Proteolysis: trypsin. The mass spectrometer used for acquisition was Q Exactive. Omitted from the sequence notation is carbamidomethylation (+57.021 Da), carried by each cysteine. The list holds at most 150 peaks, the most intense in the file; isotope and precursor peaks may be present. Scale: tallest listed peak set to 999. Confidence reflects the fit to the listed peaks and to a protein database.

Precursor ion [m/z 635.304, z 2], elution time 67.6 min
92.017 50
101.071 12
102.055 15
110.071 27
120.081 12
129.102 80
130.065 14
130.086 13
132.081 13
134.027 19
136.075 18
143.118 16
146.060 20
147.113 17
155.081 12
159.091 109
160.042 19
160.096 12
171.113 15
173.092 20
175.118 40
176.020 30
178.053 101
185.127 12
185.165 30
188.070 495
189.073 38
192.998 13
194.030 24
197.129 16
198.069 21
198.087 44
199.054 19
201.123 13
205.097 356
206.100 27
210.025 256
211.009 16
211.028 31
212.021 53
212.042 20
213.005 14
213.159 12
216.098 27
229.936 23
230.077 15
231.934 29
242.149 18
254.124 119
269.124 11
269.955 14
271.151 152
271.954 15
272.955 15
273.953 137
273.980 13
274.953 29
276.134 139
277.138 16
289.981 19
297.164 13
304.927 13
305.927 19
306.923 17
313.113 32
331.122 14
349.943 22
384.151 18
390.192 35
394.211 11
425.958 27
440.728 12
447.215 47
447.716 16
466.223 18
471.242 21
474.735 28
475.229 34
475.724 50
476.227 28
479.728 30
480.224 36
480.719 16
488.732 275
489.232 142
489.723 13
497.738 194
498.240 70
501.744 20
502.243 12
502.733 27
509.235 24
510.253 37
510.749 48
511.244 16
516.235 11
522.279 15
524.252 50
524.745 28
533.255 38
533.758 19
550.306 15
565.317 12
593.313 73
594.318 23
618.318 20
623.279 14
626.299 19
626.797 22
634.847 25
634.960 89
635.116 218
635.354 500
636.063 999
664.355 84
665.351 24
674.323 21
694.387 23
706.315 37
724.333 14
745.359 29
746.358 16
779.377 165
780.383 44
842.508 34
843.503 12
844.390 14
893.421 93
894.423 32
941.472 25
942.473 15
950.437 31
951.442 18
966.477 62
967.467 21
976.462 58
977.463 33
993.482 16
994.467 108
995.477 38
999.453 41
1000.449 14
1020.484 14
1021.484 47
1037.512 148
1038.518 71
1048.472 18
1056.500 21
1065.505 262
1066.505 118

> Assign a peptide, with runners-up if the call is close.
NRPPGAADNTAW
Confidence: 0.99

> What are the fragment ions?
155.08 → internal PG
159.09 → W immonium
160.10 → W immonium 13C
173.09 → internal TA
198.09 → internal NT-H2O
205.10 → y1
206.10 → y1 13C
216.10 → internal NT
230.08 → internal DN
254.12 → b2-NH3
271.15 → b2
276.13 → y2
277.14 → y2 13C
297.16 → b6++
313.11 → internal DNT-H2O
331.12 → internal DNT
390.19 → b8++
394.21 → internal PPGAA
447.22 → b9++
447.72 → b9++ 13C
488.73 → b10-H2O++
489.23 → b10-H2O++ 13C
497.74 → b10++
498.24 → b10++ 13C
509.24 → internal PPGAAD
522.28 → b5
524.25 → b11-H2O++
524.75 → b11-NH3++
533.26 → b11++
533.76 → b11++ 13C
565.32 → a6
593.31 → b6
594.32 → b6 13C
626.30 → precursor-H2O++
626.80 → precursor-H2O++ 13C
664.36 → b7
779.38 → b8
780.38 → b8 13C
893.42 → b9
894.42 → b9 13C
966.48 → a10
976.46 → b10-H2O
977.46 → b10-H2O 13C
994.47 → b10
995.48 → b10 13C
999.45 → y10
1000.45 → y10 13C
1037.51 → a11
1038.52 → a11 13C
1048.47 → b11-NH3
1065.51 → b11
1066.51 → b11 13C

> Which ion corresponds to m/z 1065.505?
Identity of m/z 1065.505: b11 - the first 11 residues (NRPPGAADNTA), charge 1+.

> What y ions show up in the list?
y1, y2 and y10.

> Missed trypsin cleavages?
No missed sites.